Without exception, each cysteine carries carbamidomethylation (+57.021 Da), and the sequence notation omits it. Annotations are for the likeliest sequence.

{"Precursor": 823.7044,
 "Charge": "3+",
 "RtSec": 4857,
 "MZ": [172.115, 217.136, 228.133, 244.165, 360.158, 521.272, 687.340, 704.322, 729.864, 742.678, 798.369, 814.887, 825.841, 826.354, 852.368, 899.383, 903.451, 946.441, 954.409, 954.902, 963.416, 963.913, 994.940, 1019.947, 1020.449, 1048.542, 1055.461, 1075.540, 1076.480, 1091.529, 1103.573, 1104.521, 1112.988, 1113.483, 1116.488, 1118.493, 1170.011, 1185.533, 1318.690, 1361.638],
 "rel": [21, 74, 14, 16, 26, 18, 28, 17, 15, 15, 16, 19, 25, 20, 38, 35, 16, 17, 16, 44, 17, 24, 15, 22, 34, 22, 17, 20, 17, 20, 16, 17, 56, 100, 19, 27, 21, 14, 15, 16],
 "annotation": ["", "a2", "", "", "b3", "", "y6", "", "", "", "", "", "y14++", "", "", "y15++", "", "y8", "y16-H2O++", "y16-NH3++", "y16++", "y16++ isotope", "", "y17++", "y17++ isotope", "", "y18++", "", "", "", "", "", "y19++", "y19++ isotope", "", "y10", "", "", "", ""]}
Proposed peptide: MIDALQFHEEHGDVCPAGWEK
Match confidence: 0.90
Formula: C108H157N29O34S2; Calculated mass: 2468.0889 Da; Precursor error: +1.0 ppm; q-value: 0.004; Neutral mass: 2468.091 Da; Order not fixed by the main ion series: M1-I2, H8-H11, G12-D13, V14-C15, P16-K21

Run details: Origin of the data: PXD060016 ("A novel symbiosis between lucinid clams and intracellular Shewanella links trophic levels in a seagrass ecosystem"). Metaproteomic study of gill tissue from the lucinid clam Loripes orbiculatus collected in intertidal seagrass meadows at two sites, characterising the sulfur-oxidizing symbiont and a novel intracellular Shewanella symbiont. Twenty specimens (10 per site) were analysed. Sample conditions: organism: Loripes orbiculatus with symbionts (Candidatus Thiodiazotropha taylori, Shewanella sp.); material: gill tissue; setting: intertidal seagrass sediment. Proteins were cut into peptides with trypsin. Fragmentation: HCD; instrument: Q Exactive HF.